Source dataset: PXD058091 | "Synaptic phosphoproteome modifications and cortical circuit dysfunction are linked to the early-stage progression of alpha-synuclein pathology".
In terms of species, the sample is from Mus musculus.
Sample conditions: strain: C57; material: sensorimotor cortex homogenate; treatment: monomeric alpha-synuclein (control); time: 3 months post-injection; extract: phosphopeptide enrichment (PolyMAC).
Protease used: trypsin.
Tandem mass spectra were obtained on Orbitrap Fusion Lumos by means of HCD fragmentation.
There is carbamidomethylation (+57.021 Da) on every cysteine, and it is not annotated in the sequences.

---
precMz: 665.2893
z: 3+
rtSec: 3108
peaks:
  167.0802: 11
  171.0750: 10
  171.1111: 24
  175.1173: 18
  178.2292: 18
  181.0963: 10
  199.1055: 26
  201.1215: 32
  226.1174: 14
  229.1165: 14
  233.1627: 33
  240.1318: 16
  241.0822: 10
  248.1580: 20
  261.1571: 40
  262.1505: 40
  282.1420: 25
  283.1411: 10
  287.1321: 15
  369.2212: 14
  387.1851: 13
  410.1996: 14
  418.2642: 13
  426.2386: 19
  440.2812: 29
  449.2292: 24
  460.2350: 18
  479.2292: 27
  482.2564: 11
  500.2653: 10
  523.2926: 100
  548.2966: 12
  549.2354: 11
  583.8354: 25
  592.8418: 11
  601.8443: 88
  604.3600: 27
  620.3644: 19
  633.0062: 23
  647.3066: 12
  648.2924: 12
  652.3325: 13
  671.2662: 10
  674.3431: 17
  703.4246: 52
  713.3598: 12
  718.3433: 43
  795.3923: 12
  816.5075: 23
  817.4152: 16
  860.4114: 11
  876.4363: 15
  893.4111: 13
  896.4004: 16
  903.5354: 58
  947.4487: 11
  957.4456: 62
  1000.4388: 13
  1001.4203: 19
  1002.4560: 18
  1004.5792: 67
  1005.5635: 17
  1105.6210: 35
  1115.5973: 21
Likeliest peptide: QEAVQEVS[Phospho]FDEEPGPPR - 90%
Modified residues: phosphorylation on S8
Formula: C82H125N22O34P
Calculated mass: 1992.8466 Da
Mass error: -0.3 ppm
Explained intensity: 16%
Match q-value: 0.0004
Protein's organism: Mus musculus
Precursor neutral mass: 1992.846 Da
Order not fixed by the main ion series: Q1-F9, D10-E11
Ion assignments:
y5 523.2926
y5^2 262.1505
y4 426.2386
y1 175.1173
y8 896.4004
y3 369.2212
b4-H2O 410.1996
y6 652.3325
b2-NH3 241.0822
Looks chimeric with: GAPTTSLVSVAVTK (2+), giving b3 226.1174, y2 248.1580, y4 418.2642, y6 604.3600, y7 703.4246, y8 816.5075, y9 903.5354